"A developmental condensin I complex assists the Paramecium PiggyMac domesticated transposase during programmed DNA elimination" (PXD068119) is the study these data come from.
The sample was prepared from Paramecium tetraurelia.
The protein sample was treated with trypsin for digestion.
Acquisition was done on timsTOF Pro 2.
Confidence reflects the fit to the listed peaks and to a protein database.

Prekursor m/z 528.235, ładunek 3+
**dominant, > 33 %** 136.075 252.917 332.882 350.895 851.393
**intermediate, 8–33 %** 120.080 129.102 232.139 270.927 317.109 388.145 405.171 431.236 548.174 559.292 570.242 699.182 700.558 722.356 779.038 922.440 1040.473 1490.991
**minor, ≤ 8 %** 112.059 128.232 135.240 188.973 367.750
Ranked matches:
1) [Carbamidomethyl]-SGDAC[Carbamidomethyl]IAEYQQAGR 0.40
2) SGD[Carbamidomethyl]AC[Carbamidomethyl]IAEYQQAGR 0.30
Localization is not certain.
Measured neutral mass: 1581.683 Da
Fragment assignments (first sequence): 136.075 Imm-Y, 232.139 y2, 317.109 b3, 388.145 b4, 431.236 y4, 548.174 b5, 559.292 y5, 722.356 y6, 851.393 y7, 922.440 y8